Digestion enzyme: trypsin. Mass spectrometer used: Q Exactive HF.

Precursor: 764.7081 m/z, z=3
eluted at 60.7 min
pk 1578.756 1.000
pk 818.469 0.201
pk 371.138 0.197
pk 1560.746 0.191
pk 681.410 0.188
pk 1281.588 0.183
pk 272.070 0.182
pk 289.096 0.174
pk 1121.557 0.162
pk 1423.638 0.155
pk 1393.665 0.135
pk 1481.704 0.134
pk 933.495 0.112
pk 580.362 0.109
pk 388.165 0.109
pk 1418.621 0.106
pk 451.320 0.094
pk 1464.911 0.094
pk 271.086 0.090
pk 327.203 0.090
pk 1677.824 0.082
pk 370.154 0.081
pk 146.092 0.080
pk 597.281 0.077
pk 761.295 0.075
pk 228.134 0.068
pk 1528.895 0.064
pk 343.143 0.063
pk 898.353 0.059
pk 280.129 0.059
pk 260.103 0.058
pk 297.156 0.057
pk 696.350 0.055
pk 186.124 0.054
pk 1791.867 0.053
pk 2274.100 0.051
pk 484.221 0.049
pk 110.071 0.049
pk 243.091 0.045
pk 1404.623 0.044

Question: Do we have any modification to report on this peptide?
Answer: Yes, record carbamidomethylation on C2, carbamidomethylation on C10 and a TMTpro tag on K17.

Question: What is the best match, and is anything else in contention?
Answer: QC(cam)VINVPSLC(cam)GMDHTEK(tmtpro)
Estimated probability: 99%

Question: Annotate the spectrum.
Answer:
* 1578.756 = y_11
* 818.469 = y_4
* 371.138 = b_3-NH3
* 1560.746 = y_11-H2O
* 681.410 = y_3
* 1281.588 = y_8
* 272.070 = b_2-NH3
* 289.096 = b_2
* 1121.557 = y_7
* 1481.704 = y_10
* 933.495 = y_5
* 580.362 = y_2
* 388.165 = b_3
* 451.320 = y_1
* 271.086 = b_2-H2O
* 327.203 = internal VIN
* 1677.824 = y_12
* 370.154 = b_3-H2O
* 597.281 = b_5-H2O
* 228.134 = internal IN
* 696.350 = b_6-H2O
* 1791.867 = y_13
* 484.221 = b_4-NH3
* 110.071 = immonium H

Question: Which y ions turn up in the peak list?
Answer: y1, y2, y3, y4, y5, y7, y8, y10, y11, y12 and y13.

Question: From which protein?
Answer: Protein kinase C alpha type (Prkca, P05696), residues 142 to 158.

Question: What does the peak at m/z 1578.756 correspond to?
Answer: Ion y_11 is the peak at m/z 1578.756: the last 11 residues (PSLCGMDHTEK), charge 1+.